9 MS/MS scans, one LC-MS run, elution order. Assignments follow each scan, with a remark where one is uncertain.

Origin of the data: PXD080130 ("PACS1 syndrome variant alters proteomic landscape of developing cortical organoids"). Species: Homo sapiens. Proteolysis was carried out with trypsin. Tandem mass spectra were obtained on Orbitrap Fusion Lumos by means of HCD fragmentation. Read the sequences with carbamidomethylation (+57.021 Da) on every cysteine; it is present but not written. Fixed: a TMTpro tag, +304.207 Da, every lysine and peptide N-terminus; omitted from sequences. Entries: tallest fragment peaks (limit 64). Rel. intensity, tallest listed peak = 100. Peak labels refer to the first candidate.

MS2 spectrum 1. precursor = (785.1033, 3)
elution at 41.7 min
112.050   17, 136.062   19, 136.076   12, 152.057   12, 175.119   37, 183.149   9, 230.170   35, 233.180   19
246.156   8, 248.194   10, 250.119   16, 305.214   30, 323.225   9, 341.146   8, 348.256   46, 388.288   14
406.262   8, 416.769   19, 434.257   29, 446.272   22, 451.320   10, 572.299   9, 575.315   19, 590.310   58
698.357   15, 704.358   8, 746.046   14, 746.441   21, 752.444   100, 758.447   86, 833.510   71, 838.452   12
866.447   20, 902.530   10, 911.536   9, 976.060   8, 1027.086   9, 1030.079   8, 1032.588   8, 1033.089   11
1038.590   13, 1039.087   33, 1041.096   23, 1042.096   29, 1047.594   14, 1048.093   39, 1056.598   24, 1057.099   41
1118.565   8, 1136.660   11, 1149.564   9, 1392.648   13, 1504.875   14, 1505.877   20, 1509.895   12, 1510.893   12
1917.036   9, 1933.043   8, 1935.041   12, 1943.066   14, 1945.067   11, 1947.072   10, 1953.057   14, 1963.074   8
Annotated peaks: 175.119 -> y1, 246.156 -> y2, 446.272 -> y4, 575.315 -> y5, 704.358 -> y6, 1136.660 -> y7, 833.510 -> y9++, 434.257 -> b1, 911.536 -> y11-H3PO4++, 590.310 -> b3-H3PO4, 406.262 -> a1, 752.444 -> p-H3PO4+++, 305.214 -> tag ion
Top hit: ESS[Phospho]PKKEETVAR
Est. probability: 90%
Also possible: ES[Phospho]SPKKEETVAR (10%)
These differ only in where the modification sits.
Molecular formula: C80[13C]21H173N20[15N]6O34P
Monoisotopic mass: 2352.2872 Da
Precursor neutral mass: 2352.288 Da
Residues the ladder does not order: S2-S3, P4-K5, T9-V10

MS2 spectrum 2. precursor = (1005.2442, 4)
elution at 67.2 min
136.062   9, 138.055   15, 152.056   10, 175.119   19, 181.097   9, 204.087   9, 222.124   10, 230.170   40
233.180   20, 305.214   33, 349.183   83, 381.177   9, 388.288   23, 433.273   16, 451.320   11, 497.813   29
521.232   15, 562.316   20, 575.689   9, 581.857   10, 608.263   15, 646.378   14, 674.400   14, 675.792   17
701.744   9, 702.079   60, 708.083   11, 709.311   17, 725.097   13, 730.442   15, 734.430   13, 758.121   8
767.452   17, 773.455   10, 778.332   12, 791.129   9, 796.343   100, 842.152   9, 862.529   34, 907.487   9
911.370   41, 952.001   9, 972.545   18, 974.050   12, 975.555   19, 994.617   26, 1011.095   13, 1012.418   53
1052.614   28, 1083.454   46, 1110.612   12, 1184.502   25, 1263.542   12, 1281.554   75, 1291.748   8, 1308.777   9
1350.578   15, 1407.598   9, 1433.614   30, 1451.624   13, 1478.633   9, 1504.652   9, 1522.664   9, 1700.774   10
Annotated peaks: 175.119 -> y1, 349.183 -> y3, 521.232 -> y5, 608.263 -> y6, 709.311 -> y7, 796.343 -> y8, 911.370 -> y9, 1012.418 -> y10, 1083.454 -> y11, 1184.502 -> y12, 1281.554 -> y13, 433.273 -> b1, 562.316 -> b2, 994.617 -> b3, 497.813 -> b3++, 581.857 -> b5++, 1291.748 -> b6, 646.378 -> b6++, 862.529 -> b7++, 1011.095 -> b10++, 674.400 -> b10+++, 778.332 -> y8-H2O, 1263.542 -> y13-H2O, 1350.578 -> y14-H3PO4, 675.792 -> y14-H3PO4++, 1451.624 -> y15-H3PO4, 1522.664 -> y16-H3PO4, 1052.614 -> b11-H3PO4++, 730.442 -> internal-EKPA, 305.214 -> tag ion
Top hit: QEKPAEKPAET[Phospho]PVATS[Phospho]PTATDSTSGDSSR
Est. probability: 98%
Molecular formula: C144[13C]21H274N38[15N]6O66P2
Monoisotopic mass: 4016.9439 Da
Precursor neutral mass: 4016.948 Da
Residues the ladder does not order: P4-A5, P8-E10, T11-S16, G25-D26

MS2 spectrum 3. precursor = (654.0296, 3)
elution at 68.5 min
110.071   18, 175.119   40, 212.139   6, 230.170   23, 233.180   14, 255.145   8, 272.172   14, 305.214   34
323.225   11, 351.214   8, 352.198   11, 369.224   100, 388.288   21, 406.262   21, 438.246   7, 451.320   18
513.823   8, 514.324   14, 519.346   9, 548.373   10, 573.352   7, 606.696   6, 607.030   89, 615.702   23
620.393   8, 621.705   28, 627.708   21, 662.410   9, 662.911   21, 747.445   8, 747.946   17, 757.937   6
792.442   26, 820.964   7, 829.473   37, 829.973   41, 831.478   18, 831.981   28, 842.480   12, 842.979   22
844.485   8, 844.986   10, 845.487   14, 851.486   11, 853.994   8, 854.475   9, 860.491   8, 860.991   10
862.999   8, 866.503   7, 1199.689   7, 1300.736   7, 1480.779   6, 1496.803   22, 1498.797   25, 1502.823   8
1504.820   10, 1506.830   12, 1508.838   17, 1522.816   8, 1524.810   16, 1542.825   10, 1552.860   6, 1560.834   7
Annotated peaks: 175.119 -> y1, 272.172 -> y2, 369.224 -> y3, 406.262 -> b1, 519.346 -> b2, 620.393 -> b3, 792.442 -> b5, 662.410 -> b7++, 255.145 -> y2-NH3, 351.214 -> y3-H2O, 352.198 -> y3-NH3, 438.246 -> y4-H3PO4, 747.445 -> b9-H3PO4++, 305.214 -> tag ion
Top hit: TLTGDVKTS[Phospho]PPR
Est. probability: 98%
Molecular formula: C70[13C]14H145N18[15N]4O28P
Monoisotopic mass: 1959.0687 Da
Precursor neutral mass: 1959.067 Da
Residues the ladder does not order: G4-D5, V6-K7, T8-S9

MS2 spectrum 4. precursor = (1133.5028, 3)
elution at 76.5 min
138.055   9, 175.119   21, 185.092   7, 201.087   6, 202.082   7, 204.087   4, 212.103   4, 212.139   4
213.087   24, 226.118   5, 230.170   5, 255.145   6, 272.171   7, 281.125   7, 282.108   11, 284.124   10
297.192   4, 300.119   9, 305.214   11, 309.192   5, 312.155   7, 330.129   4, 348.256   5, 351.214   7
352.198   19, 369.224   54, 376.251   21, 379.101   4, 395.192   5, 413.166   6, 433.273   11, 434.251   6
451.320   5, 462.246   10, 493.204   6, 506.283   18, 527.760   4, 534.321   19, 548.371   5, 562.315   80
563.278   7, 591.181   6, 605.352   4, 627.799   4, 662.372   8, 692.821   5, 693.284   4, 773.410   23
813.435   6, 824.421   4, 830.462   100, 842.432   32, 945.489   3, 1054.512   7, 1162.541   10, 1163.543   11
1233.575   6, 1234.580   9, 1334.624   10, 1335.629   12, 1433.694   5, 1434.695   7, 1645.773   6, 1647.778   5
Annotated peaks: 175.119 -> y1, 272.171 -> y2, 369.224 -> y3, 506.283 -> y4, 605.352 -> y5, 662.372 -> y6, 830.462 -> y8, 945.489 -> y9, 1162.541 -> y11, 1233.575 -> y12, 1334.624 -> y13, 1433.694 -> y14, 1645.773 -> y16, 376.251 -> b1, 433.273 -> b2, 562.315 -> b3, 773.410 -> b5, 255.145 -> y2-NH3, 351.214 -> y3-H2O, 352.198 -> y3-NH3, 813.435 -> y8-NH3, 842.432 -> b6-H3PO4, 1054.512 -> b8-H3PO4, 348.256 -> a1, 534.321 -> a3, 185.092 -> internal-SP, 201.087 -> internal-AE, 202.082 -> internal-NS, 212.103 -> internal-PN, 213.087 -> internal-PD, 226.118 -> internal-PAG, 282.108 -> internal-SPD-H2O, 284.124 -> internal-GEP, 300.119 -> internal-SPD, 312.155 -> internal-PDV, 330.129 -> internal-AEE, 379.101 -> internal-PNS[Phospho], 413.166 -> internal-PDAE, 462.246 -> internal-PAGVH, 591.181 -> internal-PNS[Phospho]PD, 305.214 -> tag ion, 1163.543 -> y11 isotope, 1234.580 -> y12 isotope, 1335.629 -> y13 isotope, 1434.695 -> y14 isotope
Top hit: AGEPNS[Phospho]PDAEEANSPDVTAGCDPAGVHPPR
Est. probability: 99%
Molecular formula: C131[13C]7H214N39[15N]2O55PS
Monoisotopic mass: 3397.4843 Da
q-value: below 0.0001
Precursor neutral mass: 3397.487 Da
Residues the ladder does not order: P4-N5, S6-S14, P15-D16, G20-C21, P23-A24

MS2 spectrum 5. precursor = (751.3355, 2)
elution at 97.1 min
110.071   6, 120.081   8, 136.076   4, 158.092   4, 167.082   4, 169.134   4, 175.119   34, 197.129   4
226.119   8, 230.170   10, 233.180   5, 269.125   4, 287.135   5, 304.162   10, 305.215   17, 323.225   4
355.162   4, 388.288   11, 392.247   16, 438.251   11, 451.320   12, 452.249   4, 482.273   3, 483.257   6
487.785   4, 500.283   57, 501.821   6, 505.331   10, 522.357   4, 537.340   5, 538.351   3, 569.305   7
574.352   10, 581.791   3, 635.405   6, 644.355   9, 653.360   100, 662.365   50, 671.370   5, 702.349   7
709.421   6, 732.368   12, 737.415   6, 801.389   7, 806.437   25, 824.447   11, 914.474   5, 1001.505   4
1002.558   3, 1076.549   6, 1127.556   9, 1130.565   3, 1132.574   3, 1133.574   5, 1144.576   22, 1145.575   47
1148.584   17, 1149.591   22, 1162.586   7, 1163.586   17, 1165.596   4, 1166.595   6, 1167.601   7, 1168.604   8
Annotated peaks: 175.119 -> y1, 304.162 -> y2, 500.283 -> y4, 392.247 -> b1, 505.331 -> b2, 158.092 -> y1-NH3, 287.135 -> y2-NH3, 482.273 -> y4-H2O, 483.257 -> y4-NH3, 569.305 -> y5-H3PO4, 732.368 -> y6-H3PO4, 574.352 -> b3-H3PO4, 737.415 -> b4-H3PO4, 702.349 -> p-H3PO4++, 136.076 -> imm(Y), 305.215 -> tag ion
Top hit: SLS[Phospho]YS[Phospho]PVER
Est. probability: 99%
Molecular formula: C53[13C]7H99N13[15N]2O25P2
Monoisotopic mass: 1500.6587 Da
Precursor neutral mass: 1500.656 Da
Residues the ladder does not order: S3-S5, P6-V7

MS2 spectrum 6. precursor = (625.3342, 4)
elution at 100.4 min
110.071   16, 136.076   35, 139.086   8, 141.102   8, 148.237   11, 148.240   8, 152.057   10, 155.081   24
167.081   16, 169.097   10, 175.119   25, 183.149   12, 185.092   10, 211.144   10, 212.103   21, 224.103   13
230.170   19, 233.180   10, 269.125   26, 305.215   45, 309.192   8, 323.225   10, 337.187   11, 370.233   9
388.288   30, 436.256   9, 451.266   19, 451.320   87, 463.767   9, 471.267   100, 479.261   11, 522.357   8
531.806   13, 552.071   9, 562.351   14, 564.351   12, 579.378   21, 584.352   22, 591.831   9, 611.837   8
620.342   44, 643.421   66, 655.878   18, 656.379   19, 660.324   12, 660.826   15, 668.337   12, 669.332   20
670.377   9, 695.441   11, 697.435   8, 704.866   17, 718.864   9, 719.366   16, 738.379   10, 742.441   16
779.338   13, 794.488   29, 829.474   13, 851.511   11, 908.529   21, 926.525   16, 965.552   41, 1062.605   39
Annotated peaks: 175.119 -> y1, 471.267 -> y5, 584.352 -> y6, 697.435 -> y7, 794.488 -> y8, 851.511 -> y9, 908.529 -> y10, 965.552 -> y11, 1062.605 -> y12, 531.806 -> y12++, 669.332 -> b11++, 718.864 -> b12++, 643.421 -> b3-H3PO4, 591.831 -> b10-H3PO4++, 620.342 -> b11-H3PO4++, 660.324 -> b11-H2O++, 212.103 -> internal-PGG, 269.125 -> internal-PGGG, 479.261 -> internal-PGGGPL, 305.215 -> tag ion, 660.826 -> b11-H2O++ isotope
Top hit: RLS[Phospho]PPGGSGSGVPGGGPLLPAAGR
Est. probability: 80%
Also possible: RLSPPGGS[Phospho]GSGVPGGGPLLPAAGR (10%); RLSPPGGSGS[Phospho]GVPGGGPLLPAAGR (5%)
These differ only in where the modification sits.
Precursor neutral mass: 2497.308 Da

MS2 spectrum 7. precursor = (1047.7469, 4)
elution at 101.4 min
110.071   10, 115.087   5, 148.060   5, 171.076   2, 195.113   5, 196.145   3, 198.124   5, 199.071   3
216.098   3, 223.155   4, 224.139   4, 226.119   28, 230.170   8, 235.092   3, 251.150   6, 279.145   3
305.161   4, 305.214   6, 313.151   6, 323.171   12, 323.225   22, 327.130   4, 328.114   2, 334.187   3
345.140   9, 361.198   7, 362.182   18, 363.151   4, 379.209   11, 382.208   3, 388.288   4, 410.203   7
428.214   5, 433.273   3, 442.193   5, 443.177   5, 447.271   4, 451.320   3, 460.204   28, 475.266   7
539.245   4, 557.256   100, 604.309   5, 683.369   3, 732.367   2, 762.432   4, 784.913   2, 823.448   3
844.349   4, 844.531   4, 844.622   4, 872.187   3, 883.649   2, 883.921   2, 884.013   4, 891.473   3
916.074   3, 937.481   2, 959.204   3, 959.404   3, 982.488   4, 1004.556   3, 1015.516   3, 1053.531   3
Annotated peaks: 148.060 -> y1, 235.092 -> y2, 363.151 -> y3, 460.204 -> y4, 557.256 -> y5, 433.273 -> b1, 982.488 -> b21+++, 345.140 -> y3-H2O, 442.193 -> y4-H2O, 443.177 -> y4-NH3, 539.245 -> y5-H2O, 683.369 -> b10-NH3++, 195.113 -> internal-PP, 198.124 -> internal-QP-CO, 216.098 -> internal-QS, 223.155 -> internal-LH-CO, 226.119 -> internal-QP, 251.150 -> internal-LH, 313.151 -> internal-PQS, 323.171 -> internal-QPP, 410.203 -> internal-PPQS, 110.071 -> imm(H), 305.214 -> tag ion
Top hit: QLHLEGASLELSDDDTESKTS[Phospho]DVNETQPPQSE
Est. probability: 10%
Also possible: QLHLEGASLELSDDDTES[Phospho]KTSDVNETQPPQSE (10%); QLHLEGASLELS[Phospho]DDDTESKTSDVNETQPPQSE (10%); QLHLEGASLELSDDDTESKT[Phospho]SDVNETQPPQSE (5%); something else (65%)
These differ only in where the modification sits.
Precursor neutral mass: 4186.958 Da

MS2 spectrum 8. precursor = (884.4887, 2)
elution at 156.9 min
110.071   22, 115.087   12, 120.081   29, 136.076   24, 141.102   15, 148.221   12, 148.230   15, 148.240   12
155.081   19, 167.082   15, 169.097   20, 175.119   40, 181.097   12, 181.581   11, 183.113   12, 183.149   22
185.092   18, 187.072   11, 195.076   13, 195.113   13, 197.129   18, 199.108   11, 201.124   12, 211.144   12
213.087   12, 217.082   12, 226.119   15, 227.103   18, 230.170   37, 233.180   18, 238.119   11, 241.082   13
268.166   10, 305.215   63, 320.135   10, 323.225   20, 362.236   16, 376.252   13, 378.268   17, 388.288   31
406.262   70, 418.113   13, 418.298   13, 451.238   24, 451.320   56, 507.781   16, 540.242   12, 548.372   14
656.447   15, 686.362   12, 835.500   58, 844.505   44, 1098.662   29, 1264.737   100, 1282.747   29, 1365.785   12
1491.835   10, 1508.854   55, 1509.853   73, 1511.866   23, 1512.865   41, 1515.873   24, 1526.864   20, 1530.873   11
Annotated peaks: 175.119 -> y1, 656.447 -> y6, 1098.662 -> y10, 406.262 -> b1, 1264.737 -> y12-H3PO4, 378.268 -> a1, 835.500 -> p-H3PO4++, 305.215 -> tag ion
Top hit: TPS[Phospho]SQNLLALLAR
Est. probability: 85%
Also possible: something else (15%)
Molecular formula: C68[13C]7H132N19[15N]2O25P
Monoisotopic mass: 1766.9616 Da
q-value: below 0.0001
Precursor neutral mass: 1766.963 Da
Residues the ladder does not order: P2-S3, S4-L7, L8-A12

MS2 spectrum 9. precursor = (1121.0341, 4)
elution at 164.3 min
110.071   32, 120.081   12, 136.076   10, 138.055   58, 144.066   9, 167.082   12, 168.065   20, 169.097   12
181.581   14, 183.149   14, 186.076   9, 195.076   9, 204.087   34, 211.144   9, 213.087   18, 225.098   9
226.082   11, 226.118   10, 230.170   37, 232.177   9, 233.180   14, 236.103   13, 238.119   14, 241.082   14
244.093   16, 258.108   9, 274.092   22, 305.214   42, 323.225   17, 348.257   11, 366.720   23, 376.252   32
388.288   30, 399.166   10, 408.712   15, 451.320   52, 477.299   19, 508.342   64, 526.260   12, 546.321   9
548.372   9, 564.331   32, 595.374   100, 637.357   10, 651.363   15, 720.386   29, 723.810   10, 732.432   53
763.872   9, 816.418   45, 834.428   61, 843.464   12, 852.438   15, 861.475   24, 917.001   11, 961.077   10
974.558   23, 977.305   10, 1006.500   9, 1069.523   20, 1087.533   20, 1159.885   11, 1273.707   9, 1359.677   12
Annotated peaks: 451.320 -> y1, 508.342 -> y2, 595.374 -> y3, 732.432 -> y4, 366.720 -> y4++, 861.475 -> y5, 974.558 -> y6, 1273.707 -> y9, 637.357 -> y9++, 376.252 -> b1, 477.299 -> b2, 564.331 -> b3, 651.363 -> b4, 852.438 -> b6, 843.464 -> y5-H2O, 546.321 -> b3-H2O, 720.386 -> b5-H2O, 834.428 -> b6-H2O, 348.257 -> a1, 169.097 -> internal-PA, 213.087 -> internal-PD, 225.098 -> internal-HS, 258.108 -> internal-ADA, 399.166 -> internal-PDW, 110.071 -> imm(H), 120.081 -> imm(F), 136.076 -> imm(Y), 305.214 -> tag ion
Top hit: ATSSSNPS[Phospho]S[Phospho]PAPDWYKDFVTDADAEVLEHSGK
Est. probability: 40%
Also possible: ATSSSNPSS[Phospho]PAPDWYKDFVT[Phospho]DADAEVLEHSGK (15%); ATSSSNPSS[Phospho]PAPDWY[Phospho]KDFVTDADAEVLEHSGK (15%); ATSSS[Phospho]NPSS[Phospho]PAPDWYKDFVTDADAEVLEHSGK (10%); something else (20%)
These differ only in where the modification sits.
Precursor neutral mass: 4480.107 Da